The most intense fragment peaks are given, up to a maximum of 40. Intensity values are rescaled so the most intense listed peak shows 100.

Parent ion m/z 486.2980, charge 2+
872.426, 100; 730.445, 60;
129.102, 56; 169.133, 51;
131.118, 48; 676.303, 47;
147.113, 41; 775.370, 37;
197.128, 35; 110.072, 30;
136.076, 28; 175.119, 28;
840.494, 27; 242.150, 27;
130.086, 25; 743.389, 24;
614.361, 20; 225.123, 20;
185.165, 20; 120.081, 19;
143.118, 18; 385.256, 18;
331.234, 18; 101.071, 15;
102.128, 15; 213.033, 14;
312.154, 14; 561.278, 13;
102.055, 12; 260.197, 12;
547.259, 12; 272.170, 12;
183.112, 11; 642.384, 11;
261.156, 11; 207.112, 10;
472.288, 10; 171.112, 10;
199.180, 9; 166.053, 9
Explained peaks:
  147.113 y1 +K
  260.197 y2 +L
  331.234 y3 +A
  730.445 y8
  242.150 b2 +LQ
  129.102 y1-H2O
  130.086 y1-NH3
  840.494 y9-H2O
  225.123 b2-NH3
  101.071 immonium Q
Assignment: LQGTAAVALK
Certainty: very likely, 90%
Mass error: +0.3 ppm; Matched intensity: 30%; Bond coverage: 4 of 9; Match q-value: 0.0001; Taxon: Danio rerio; Measured neutral mass: 970.581 Da; Order not shown by the fragments: L1-Q2, G3-V7

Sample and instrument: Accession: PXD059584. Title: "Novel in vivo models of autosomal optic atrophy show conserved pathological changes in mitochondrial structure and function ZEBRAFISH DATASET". This one is from Danio rerio. The sample: material: larval heads. The digest was prepared with trypsin. Which instrument? Q Exactive. Fragments with a clear isotope pattern were recalculated as singly charged ions.